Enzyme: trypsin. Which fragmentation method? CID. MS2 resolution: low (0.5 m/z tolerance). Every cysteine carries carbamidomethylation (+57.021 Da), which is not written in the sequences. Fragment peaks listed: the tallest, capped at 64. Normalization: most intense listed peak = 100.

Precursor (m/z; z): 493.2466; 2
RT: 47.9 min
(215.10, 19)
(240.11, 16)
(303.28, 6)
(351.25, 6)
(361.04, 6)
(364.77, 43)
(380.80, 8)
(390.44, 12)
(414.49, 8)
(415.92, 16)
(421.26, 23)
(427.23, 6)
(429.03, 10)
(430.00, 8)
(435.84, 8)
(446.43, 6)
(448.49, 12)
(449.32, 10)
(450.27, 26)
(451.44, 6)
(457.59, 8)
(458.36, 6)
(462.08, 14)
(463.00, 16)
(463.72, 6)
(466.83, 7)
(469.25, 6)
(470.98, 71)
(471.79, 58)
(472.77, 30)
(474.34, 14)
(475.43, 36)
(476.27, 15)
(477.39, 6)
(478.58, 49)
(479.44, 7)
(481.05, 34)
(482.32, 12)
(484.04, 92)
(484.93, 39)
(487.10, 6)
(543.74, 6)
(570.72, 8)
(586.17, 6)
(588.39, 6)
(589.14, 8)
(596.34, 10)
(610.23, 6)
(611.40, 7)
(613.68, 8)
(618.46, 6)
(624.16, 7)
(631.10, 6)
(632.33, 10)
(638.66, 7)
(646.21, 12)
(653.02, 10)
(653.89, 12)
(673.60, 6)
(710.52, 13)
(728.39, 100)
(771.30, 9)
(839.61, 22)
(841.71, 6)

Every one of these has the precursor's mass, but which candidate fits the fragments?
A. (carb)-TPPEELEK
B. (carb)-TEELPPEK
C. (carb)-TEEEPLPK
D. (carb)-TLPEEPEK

D, peptide (carb)-TLPEEPEK. Number of matched b and y ions: 4 for A, 5 for B, 3 for C and 9 for D.

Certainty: 90%
Marked peaks: 728.39 y6, 364.77 y6(2+), 421.26 y7(2+), 839.61 b7, 240.11 b2-H2O, 710.52 b6